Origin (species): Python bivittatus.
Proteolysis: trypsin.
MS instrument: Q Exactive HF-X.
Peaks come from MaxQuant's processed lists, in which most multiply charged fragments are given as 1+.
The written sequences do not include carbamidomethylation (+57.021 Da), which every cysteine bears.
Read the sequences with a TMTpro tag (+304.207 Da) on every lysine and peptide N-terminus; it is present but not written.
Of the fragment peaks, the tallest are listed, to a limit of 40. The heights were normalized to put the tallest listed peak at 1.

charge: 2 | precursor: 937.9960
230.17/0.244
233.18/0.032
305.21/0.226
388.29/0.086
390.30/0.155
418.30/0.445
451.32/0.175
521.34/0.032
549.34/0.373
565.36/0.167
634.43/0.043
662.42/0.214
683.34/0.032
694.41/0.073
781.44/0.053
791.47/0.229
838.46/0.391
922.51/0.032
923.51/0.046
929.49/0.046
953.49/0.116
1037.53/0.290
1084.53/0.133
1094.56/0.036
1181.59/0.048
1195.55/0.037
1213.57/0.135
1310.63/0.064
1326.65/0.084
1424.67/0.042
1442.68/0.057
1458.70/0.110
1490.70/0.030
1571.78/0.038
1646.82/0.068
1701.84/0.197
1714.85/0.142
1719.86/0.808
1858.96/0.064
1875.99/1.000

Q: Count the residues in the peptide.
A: Number of residues: 11.

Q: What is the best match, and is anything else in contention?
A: LMIEMDGSENK - firm, 99%

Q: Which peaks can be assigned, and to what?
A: 305.21 (intact tag); 390.30 (a1); 418.30 (b1); 451.32 (y1); 521.34 (a2); 549.34 (b2); 565.36 (y2); 634.43 (a3); 662.42 (b3); 694.41 (y3); 781.44 (y4); 791.47 (b4); 838.46 (y5); 922.51 (b5); 929.49 (precursor-NH3(2+)); 953.49 (y6); 1037.53 (b6); 1084.53 (y7); 1094.56 (b7); 1181.59 (b8); 1195.55 (y8-H2O); 1213.57 (y8); 1310.63 (b9); 1326.65 (y9); 1424.67 (b10)